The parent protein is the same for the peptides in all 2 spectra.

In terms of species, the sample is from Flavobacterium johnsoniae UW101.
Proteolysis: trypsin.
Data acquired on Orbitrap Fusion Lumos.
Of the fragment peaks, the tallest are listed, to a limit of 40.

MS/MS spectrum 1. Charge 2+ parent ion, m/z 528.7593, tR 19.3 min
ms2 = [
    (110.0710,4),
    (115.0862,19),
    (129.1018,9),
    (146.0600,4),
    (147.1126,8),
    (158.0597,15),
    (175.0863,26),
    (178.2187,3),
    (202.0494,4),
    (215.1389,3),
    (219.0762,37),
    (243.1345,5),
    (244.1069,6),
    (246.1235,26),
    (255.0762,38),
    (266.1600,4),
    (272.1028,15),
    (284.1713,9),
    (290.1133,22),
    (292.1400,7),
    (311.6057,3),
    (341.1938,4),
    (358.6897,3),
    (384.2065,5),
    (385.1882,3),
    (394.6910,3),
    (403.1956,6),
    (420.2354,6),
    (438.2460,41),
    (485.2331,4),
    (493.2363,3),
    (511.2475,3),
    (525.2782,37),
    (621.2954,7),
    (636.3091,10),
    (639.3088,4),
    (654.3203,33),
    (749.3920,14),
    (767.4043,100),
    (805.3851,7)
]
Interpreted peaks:
147.1126,y1 +K
284.1713,y2 +H
341.1938,y3 +G
438.2460,y4 +P
525.2782,y5 +S
654.3203,y6 +E
767.4043,y7 +L
384.2065,y7(2+)
493.2363,y8(2+) +W[Dioxidation]
290.1133,b2 +AW[Dioxidation]
403.1956,b3 +L
129.1018,y1-18
266.1600,y2-18
420.2354,y4-18
636.3091,y6-18
749.3920,y7-18
272.1028,b2-18
385.1882,b3-18
215.1389,internal LE-28
243.1345,internal LE
292.1400,internal PGH
110.0710,immonium H
Top candidate: AW[Dioxidation]LESPGHK
Match probability: 90%
Close rivals: nothing close

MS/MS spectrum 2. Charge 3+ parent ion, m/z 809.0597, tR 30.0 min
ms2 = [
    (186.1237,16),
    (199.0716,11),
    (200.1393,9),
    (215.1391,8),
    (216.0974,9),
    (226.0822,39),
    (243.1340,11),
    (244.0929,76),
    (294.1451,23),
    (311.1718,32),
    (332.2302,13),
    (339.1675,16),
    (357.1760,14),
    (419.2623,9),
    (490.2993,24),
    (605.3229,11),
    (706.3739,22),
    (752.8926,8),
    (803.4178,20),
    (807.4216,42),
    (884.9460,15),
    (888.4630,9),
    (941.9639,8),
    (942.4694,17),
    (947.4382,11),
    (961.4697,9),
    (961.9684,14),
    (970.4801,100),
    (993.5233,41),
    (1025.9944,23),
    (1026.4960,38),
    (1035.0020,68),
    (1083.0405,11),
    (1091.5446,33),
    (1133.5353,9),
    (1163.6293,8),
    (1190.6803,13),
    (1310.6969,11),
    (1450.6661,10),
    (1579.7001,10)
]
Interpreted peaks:
332.2302,y3 +GKK
419.2623,y4 +S
490.2993,y5 +A
605.3229,y6 +D
706.3739,y7 +T
807.4216,y8 +T
993.5233,y10 +SV
1163.6293,y12 +GI
1310.6969,y13 +F
752.8926,y14(2+) +H[Carbamidomethyl]
803.4178,y15(2+) +T
884.9460,y16(2+) +Y
941.9639,y17(2+) +N
970.4801,y18(2+) +G
1035.0020,y19(2+) +E
1091.5446,y20(2+) +I
244.0929,b2 +EN
357.1760,b3 +I
961.4697,y18-18(2+)
961.9684,y18-17(2+)
1025.9944,y19-18(2+)
1026.4960,y19-17(2+)
1083.0405,y20-17(2+)
226.0822,b2-18
339.1675,b3-18
216.0974,a2
186.1237,internal GK
215.1391,internal IE-28
243.1340,internal IE
942.4694,y17(2+) 13C
Top candidate: ENIEGNYTH[Carbamidomethyl]FGISVTTDASGKK
Match probability: 90%
Close rivals: nothing close

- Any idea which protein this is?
  Allergen V5/Tpx-1 family protein (Fjoh_4541, A5FB75).

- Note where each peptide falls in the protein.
  AWLESPGHK (111-119), ENIEGNYTHFGISVTTDASGKK (120-141).

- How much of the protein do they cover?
  Coverage 21% (31/150 residues).